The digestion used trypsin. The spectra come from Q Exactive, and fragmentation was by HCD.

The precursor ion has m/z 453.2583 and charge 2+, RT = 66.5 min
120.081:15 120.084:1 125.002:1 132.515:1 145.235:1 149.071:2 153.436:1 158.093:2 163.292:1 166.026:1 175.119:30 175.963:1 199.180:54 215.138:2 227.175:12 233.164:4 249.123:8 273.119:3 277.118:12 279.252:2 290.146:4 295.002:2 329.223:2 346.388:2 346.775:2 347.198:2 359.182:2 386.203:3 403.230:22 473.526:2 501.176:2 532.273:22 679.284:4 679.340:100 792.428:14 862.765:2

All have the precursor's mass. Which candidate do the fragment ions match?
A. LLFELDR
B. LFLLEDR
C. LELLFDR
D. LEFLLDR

Chosen: A (LLFELDR). Ion matches (b and y): 7 for A, 4 for B, 3 for C and 4 for D.

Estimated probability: 99%
Peaks accounted for: 175.119 y1, 290.146 y2, 403.230 y3, 532.273 y4, 679.340 y5, 792.428 y6, 227.175 b2, 158.093 y1-NH3, 273.119 y2-NH3, 386.203 y3-NH3, 199.180 a2, 249.123 int. FE-CO, 277.118 int. FE, 120.081 imm F